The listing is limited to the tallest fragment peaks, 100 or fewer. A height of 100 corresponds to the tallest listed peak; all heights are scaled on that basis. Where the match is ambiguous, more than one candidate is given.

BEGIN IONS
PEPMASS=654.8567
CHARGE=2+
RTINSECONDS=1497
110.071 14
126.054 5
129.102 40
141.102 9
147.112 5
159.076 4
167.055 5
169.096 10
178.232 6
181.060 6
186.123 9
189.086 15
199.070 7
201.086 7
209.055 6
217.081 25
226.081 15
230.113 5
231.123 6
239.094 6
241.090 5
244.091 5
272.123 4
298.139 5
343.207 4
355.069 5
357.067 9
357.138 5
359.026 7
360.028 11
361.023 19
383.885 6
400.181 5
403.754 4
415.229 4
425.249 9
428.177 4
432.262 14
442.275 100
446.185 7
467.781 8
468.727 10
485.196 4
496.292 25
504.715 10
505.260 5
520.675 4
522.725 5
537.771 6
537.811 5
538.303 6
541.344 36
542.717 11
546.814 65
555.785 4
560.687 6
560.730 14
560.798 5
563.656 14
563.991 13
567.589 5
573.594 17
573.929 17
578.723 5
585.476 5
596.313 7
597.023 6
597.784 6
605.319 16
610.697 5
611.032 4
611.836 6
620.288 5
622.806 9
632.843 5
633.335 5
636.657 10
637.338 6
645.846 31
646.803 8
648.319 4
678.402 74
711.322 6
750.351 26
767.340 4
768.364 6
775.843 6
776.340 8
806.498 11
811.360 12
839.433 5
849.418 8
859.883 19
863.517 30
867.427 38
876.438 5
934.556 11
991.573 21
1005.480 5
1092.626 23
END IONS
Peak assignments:
- 442.275: y4
- 541.344: y5
- 678.402: y6
- 806.498: y7
- 403.754: y7++
- 863.517: y8
- 432.262: y8++
- 934.556: y9
- 467.781: y9++
- 991.573: y10
- 496.292: y10++
- 1092.626: y11
- 546.814: y11++
- 217.081: b2
- 446.185: b5
- 768.364: b8
- 867.427: b9
- 560.798: b11++
- 596.313: b12++
- 425.249: y4-NH3
- 537.811: y11-H2O++
- 538.303: y11-NH3++
- 199.070: b2-H2O
- 357.138: b4-H2O
- 428.177: b5-H2O
- 485.196: b6-H2O
- 750.351: b8-H2O
- 849.418: b9-H2O
- 189.086: a2
- 839.433: a9
- 645.846: parent-H2O++
- 159.076: int. TG
- 186.123: int. GK
- 230.113: int. TGA
- 110.071: imm. H
Potential peptides:
#1 SETGAGKHVPRAV, 99%
Modified residues: none | Elemental formula: C55H93N19O18 | Precursor error: +3.2 ppm | Matched intensity: 56% | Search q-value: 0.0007 | Neutral mass: 1307.699 Da | Order not shown by the fragments: S1-E2, P10-R11

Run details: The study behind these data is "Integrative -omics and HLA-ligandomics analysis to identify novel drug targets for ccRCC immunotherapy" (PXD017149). The biological material was derived from Homo sapiens. HLA ligandomics of clear cell renal cell carcinoma tumors, paired non-tumor kidney tissue and benign tissues was used to find tumor-exclusive HLA-presented peptides. These were intersected with ccRCC-enriched pathway genes from transcriptomics to propose immunotherapy targets. These peptides were analyzed without prior protease digestion. The spectra come from LTQ Orbitrap, and fragmentation was by HCD.